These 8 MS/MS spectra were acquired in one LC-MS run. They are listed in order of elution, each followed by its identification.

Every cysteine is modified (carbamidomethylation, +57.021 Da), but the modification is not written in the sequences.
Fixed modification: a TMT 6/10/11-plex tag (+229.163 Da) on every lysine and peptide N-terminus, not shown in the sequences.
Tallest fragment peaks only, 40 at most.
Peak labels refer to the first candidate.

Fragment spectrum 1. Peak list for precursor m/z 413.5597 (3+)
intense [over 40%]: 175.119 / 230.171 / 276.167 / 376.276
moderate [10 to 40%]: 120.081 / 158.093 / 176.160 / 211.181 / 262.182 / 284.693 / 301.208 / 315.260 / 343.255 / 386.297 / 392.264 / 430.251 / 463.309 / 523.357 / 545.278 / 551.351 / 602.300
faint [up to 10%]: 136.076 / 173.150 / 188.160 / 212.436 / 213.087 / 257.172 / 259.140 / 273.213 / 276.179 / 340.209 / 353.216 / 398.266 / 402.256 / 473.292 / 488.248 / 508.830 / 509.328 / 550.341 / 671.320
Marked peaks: {"y1 +K": 376.276, "y2 +S": 463.309, "y3 +S": 550.341, "b1 +A": 301.208, "b2 +E": 430.251, "b3 +D": 545.278, "b4 +G": 602.300, "b5-H2O": 671.320, "a1": 273.213, "a2": 402.256, "whole tag": 230.171}
Peptide call: AEDGSSSK [very high]
PTMs: only the fixed ones
Error: +1.4 ppm
Protein match: Ribosome-binding protein 1 (Rrbp1, Q99PL5)
Protein positions: 1593-1600

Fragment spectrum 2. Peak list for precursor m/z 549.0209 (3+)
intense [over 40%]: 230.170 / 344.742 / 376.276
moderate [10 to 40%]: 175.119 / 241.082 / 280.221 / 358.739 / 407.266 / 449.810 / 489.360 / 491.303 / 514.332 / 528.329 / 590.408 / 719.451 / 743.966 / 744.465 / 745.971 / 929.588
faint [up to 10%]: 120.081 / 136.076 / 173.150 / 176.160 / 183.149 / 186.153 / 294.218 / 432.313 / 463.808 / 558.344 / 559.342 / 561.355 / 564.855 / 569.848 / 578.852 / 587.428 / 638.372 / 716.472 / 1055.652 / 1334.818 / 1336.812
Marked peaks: {"y1 +K": 376.276, "y2 +L": 489.360, "y3 +T": 590.408, "y4 +E": 719.451, "y6 +PL": 929.588, "b1 +K": 587.428, "b1^2": 294.218, "b2 +E": 716.472, "b2^2": 358.739, "b3^2 +P": 407.266, "b4^2 +L": 463.808, "b5 +E": 1055.652, "b5^2": 528.329, "b6^2 +T": 578.852, "b6-H2O^2": 569.848, "whole tag": 230.170}
Peptide call: KEPLETLK [very high]
PTMs: only the fixed ones
Error: -1.3 ppm

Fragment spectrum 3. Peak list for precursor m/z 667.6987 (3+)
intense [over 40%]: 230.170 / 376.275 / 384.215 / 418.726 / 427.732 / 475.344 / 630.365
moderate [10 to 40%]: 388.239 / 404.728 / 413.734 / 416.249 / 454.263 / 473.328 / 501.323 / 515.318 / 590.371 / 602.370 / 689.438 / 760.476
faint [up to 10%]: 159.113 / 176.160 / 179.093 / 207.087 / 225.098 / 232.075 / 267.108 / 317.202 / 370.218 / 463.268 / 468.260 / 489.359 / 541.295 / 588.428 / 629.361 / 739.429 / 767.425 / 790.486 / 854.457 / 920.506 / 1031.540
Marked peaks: {"y1 +K": 376.275, "y2 +V": 475.344, "y3 +D": 590.371, "y4 +V": 689.438, "y5 +A": 760.476, "y6 +C": 920.506, "b1 +S": 317.202, "b2 +A": 388.239, "b3 +L": 501.323, "b4 +E": 630.365, "b5 +H": 767.425, "b5^2": 384.215, "b6 +S": 854.457, "b6^2": 427.732, "b8^2 +VQ": 541.295, "y7-NH3": 1031.540, "b6-H2O^2": 418.726, "b7-H2O^2": 468.260, "a3": 473.328, "a4": 602.370, "a5": 739.429, "internal HS-H2O": 207.087, "internal HS": 225.098, "internal CA": 232.075, "internal EH": 267.108, "whole tag": 230.170}
Peptide call: SALEHSVQCAVDVK [very high]
PTMs: only the fixed ones
Error: -1.2 ppm
Protein match: Catalase (Cat, P24270)
Protein positions: 417-430

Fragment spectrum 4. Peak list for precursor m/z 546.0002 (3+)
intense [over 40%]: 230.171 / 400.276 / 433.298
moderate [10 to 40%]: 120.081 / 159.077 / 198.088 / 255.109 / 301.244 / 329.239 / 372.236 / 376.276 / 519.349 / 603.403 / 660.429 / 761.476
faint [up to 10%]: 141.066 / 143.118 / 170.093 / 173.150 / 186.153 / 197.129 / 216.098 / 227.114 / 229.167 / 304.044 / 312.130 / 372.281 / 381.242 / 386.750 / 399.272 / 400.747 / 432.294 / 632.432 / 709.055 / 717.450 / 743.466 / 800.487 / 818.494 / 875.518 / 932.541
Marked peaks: {"y1 +K": 376.276, "y2 +G": 433.298, "y4 +GL": 603.403, "y6^2 +GT": 381.242, "b1 +V": 329.239, "b2 +A": 400.276, "b4 +FI": 660.429, "b5 +T": 761.476, "b6 +G": 818.494, "b7 +G": 875.518, "b8 +G": 932.541, "y6-H2O^2": 372.236, "y7-H2O^2": 400.747, "b5-H2O": 743.466, "b6-H2O": 800.487, "a1": 301.244, "a2": 372.281, "a3": 519.349, "a4": 632.432, "internal TG-H2O": 141.066, "internal TG": 159.077, "internal TGG-H2O": 198.088, "internal TGG": 216.098, "imm F": 120.081, "whole tag": 230.171}
Peptide call: VAFITGGGTGLGK [very high]
PTMs: only the fixed ones
Error: +1.6 ppm
Protein match: 2,4-dienoyl-CoA reductase [(3E)-enoyl-CoA-producing], mitochondrial (Decr1, Q9CQ62)
Protein positions: 61-73

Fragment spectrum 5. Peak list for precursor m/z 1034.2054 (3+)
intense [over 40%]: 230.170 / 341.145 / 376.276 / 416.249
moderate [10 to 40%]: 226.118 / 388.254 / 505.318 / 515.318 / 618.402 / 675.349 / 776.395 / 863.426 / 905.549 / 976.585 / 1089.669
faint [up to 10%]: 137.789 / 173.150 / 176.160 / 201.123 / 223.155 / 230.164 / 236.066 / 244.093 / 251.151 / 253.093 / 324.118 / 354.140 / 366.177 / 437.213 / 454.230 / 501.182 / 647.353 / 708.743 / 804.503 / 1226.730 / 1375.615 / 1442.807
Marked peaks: {"y1 +K": 376.276, "y2 +E": 505.318, "y3 +L": 618.402, "y5 +SV": 804.503, "y6 +T": 905.549, "y7 +A": 976.585, "y8 +L": 1089.669, "y9 +H": 1226.730, "y11 +TD": 1442.807, "b1 +W": 416.249, "b2 +V": 515.318, "b3 +C": 675.349, "b4 +T": 776.395, "b5 +S": 863.426, "b10": 1375.615, "a1": 388.254, "a3": 647.353, "internal VT": 201.123, "internal HL-CO": 223.155, "internal PQ": 226.118, "internal QD": 244.093, "internal HL": 251.151, "internal DH": 253.093, "internal DPQ": 341.145, "internal TDH": 354.140, "internal DHL": 366.177, "internal DHLA": 437.213, "internal PQDL": 454.230, "whole tag": 230.170}
Peptide call: WVCTSGDPQDLAVTDHLATSVLEK [very high]
PTMs: only the fixed ones
Error: -0.3 ppm
Protein match: Urocanate hydratase (Uroc1, Q8VC12)
Protein positions: 451-474

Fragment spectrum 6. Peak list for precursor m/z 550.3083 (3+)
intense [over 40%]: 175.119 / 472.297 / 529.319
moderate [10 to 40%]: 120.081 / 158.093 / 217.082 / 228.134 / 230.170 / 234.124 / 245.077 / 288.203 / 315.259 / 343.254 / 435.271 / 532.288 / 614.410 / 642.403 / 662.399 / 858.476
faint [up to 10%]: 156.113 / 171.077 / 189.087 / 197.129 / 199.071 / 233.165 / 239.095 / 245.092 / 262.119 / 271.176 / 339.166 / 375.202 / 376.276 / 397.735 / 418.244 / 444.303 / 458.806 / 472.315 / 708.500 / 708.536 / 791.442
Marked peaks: {"y1 +R": 175.119, "y2 +L": 288.203, "y3 +F": 435.271, "y5 +IN": 662.399, "y6 +E": 791.442, "b1 +L": 343.254, "b2 +E": 472.297, "b3 +G": 529.319, "b4 +L": 642.403, "b6 +TD": 858.476, "y1-NH3": 158.093, "y2-NH3": 271.176, "y3-NH3": 418.244, "y4-NH3": 532.288, "a1": 315.259, "a2": 444.303, "a4": 614.410, "internal TD-CO": 189.087, "internal TD-H2O": 199.071, "internal TD": 217.082, "internal IN": 228.134, "internal NF-CO": 234.124, "internal DE": 245.077, "internal NF": 262.119, "internal INF": 375.202, "imm F": 120.081, "whole tag": 230.170}
Peptide call: LEGLTDEINFLR [very high]
PTMs: only the fixed ones
Error: -0.2 ppm
Protein match: Keratin, type II cytoskeletal 8 (Krt8, P11679)
Protein positions: 220-231

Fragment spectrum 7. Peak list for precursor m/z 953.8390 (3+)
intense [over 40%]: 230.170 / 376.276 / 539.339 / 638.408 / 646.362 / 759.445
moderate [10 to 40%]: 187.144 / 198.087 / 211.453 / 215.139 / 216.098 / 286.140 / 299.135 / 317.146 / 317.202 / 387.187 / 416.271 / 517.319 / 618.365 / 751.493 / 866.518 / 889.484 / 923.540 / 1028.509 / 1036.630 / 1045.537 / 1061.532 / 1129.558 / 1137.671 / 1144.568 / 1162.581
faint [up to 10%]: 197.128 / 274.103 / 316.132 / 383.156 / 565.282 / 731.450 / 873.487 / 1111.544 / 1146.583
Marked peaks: {"y1 +K": 376.276, "y2 +Y": 539.339, "y3 +V": 638.408, "y4 +I": 751.493, "y5 +D": 866.518, "y6 +G": 923.540, "y7 +L": 1036.630, "y8 +T": 1137.671, "b1 +S": 317.202, "b2 +V": 416.271, "b3 +T": 517.319, "b4 +E": 646.362, "b5 +L": 759.445, "b6 +N": 873.487, "b8 +GD": 1045.537, "b9 +T": 1146.583, "b8-NH3": 1028.509, "b9-NH3": 1129.558, "a4": 618.365, "a5": 731.450, "internal TI-CO": 187.144, "internal TI-H2O": 197.128, "internal TN-H2O": 198.087, "internal TI": 215.139, "internal TN": 216.098, "internal GDT": 274.103, "internal LGD": 286.140, "internal TNT-H2O": 299.135, "internal TNT": 317.146, "internal GDTI": 387.187, "whole tag": 230.170}
Peptide call: SVTELNGDTITNTM(ox)TLGDIVYK [very high]
PTMs: oxidation on M14
Error: -1.3 ppm
Protein match: Fatty acid-binding protein, liver (Fabp1, P12710)
Protein positions: 100-121

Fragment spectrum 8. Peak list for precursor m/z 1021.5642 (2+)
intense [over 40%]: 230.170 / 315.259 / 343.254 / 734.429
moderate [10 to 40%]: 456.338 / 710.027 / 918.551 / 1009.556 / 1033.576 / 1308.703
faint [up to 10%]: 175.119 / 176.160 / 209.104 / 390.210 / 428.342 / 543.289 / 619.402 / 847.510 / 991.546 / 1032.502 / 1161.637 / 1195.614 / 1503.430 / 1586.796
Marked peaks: {"y1 +R": 175.119, "y4 +GAS": 390.210, "y10": 1009.556, "y12 +AD": 1195.614, "y13 +L": 1308.703, "y15 +YD": 1586.796, "b1 +L": 343.254, "b2 +L": 456.338, "b3 +Y": 619.402, "b4 +D": 734.429, "b5 +L": 847.510, "b6 +A": 918.551, "b7 +D": 1033.576, "b8 +Q": 1161.637, "y6-NH3": 543.289, "y10-H2O": 991.546, "a1": 315.259, "a2": 428.342, "internal HA": 209.104, "whole tag": 230.170}
Peptide call: LLYDLADQLHAAVGASR [very high]
PTMs: only the fixed ones
Error: -1.0 ppm
Protein match: Electron transfer flavoprotein subunit alpha, mitochondrial (Etfa, Q99LC5)
Protein positions: 233-249

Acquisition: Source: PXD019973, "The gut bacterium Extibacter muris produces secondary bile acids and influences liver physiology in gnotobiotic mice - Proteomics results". Source species: Mus musculus. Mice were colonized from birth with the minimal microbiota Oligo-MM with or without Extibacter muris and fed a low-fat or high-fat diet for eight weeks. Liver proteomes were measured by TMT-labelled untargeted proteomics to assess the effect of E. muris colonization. Experimental condition: material: liver. Enzymatic digestion was performed using trypsin. Spectrometer: Q Exactive HF.